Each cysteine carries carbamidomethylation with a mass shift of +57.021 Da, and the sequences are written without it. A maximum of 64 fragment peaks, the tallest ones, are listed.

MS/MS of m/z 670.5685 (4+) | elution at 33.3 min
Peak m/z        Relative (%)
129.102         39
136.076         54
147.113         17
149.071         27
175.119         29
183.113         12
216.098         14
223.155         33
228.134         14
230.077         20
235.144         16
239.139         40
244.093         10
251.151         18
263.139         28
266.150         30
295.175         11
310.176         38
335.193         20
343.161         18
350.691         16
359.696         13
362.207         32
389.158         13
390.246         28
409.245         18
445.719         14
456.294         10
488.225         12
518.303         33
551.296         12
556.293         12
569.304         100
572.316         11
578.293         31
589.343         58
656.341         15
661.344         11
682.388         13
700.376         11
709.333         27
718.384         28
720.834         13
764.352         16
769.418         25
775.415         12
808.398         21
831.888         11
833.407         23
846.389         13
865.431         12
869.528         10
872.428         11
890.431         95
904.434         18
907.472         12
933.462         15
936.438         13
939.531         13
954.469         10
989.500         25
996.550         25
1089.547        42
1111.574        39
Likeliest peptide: RHQGVMVGM[+15.9949]GQKDSYVGDEAQSKR
ID confidence: 0.70
Could also be: RHQGVM[+15.9949]VGMGQKDSYVGDEAQSKR [0.20]
The site of the modification is ambiguous.
Precursor neutral mass: 2678.245 Da
Peak labels for the leading candidate:
ion	m/z
y1	175.119
y3	390.246
y4	518.303
y5	589.343
y5++	295.175
y6	718.384
y6++	359.696
y7	833.407
y8	890.431
y8++	445.719
y9	989.500
y17++	936.438
b14++	764.352
y5-NH3	572.316
y6-H2O	700.376
y6-H2O++	350.691
y8-H2O	872.428
y17-CH4SO++	904.434
imm(Y)	136.076

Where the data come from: Species: Homo sapiens. The sample: clinical group: histologically normal; time: fetal; material: ovary; extract: basic reversed-phase peptide fractionation; method: basic reversed-phase fractionation, LTQ Orbitrap Elite; fraction: 02. Which fragmentation method? HCD.